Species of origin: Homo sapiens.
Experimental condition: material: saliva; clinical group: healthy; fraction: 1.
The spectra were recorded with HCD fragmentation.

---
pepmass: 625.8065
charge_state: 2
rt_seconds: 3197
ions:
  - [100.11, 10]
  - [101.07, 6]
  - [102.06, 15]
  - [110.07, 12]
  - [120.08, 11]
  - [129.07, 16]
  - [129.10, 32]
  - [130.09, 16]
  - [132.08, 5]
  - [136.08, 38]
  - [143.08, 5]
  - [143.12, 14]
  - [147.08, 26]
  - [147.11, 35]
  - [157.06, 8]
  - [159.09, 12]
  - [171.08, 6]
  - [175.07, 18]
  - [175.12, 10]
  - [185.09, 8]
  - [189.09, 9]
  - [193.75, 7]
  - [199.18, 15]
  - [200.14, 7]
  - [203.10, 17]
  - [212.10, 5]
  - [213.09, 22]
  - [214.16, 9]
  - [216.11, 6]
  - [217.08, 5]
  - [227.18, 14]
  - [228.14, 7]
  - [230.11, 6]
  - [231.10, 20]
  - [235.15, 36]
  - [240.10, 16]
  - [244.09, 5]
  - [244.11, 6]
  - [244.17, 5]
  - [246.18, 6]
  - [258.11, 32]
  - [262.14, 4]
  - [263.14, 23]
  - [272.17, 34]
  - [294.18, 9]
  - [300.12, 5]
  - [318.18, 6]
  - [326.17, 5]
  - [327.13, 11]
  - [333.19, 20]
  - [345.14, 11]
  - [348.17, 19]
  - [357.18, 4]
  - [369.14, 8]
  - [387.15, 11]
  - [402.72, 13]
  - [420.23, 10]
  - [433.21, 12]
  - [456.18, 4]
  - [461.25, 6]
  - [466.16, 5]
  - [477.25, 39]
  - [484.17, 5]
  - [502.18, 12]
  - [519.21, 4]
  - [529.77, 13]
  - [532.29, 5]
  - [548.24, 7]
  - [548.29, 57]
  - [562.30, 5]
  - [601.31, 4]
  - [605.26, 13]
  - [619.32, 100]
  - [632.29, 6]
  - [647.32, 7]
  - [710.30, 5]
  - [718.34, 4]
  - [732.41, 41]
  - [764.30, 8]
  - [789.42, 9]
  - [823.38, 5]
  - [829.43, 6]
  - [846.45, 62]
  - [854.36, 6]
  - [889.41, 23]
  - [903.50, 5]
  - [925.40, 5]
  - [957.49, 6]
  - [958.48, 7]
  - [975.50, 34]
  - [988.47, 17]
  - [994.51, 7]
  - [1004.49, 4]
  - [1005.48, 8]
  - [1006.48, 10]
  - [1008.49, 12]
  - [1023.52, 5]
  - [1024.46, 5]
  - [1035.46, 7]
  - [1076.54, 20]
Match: SSTENLAAGSWK
P(correct): 0.99
Formula: C53H83N15O20
Monoisotopic mass: 1249.5939 Da
Precursor error: +3.6 ppm
Intensity explained: 57%
Protein match: Rab11 family-interacting protein 1 (RAB11FIP1, Q6WKZ4)
Position in protein: 356-367
Organism: Homo sapiens
Precursor neutral mass: 1249.598 Da
Residues the ladder does not order: none
Peak identities:
- 101.07: int AG-CO
- 102.06: Imm-E
- 129.07: int AG
- 129.10: y1-H2O
- 130.09: y1-NH3
- 143.08: int AA
- 147.08: a2
- 147.11: y1
- 157.06: b2-H2O
- 159.09: Imm-W
- 171.08: int ST-H2O
- 175.07: b2
- 189.09: int ST
- 200.14: int NL-CO
- 203.10: int TE-CO
- 213.09: int TE-H2O
- 228.14: int NL
- 231.10: int TE
- 244.09: int EN
- 258.11: b3-H2O
- 327.13: int TEN-H2O
- 333.19: y2
- 345.14: int TEN
- 357.18: int ENL
- 387.15: b4-H2O
- 420.23: y3
- 477.25: y4
- 502.18: b5-NH3
- 519.21: b5
- 529.77: y10-H2O^2
- 548.29: y5
- 601.31: y6-H2O
- 619.32: y6
- 632.29: b6
- 732.41: y7
- 829.43: y8-NH3
- 846.45: y8
- 957.49: y9-H2O
- 975.50: y9
- 1076.54: y10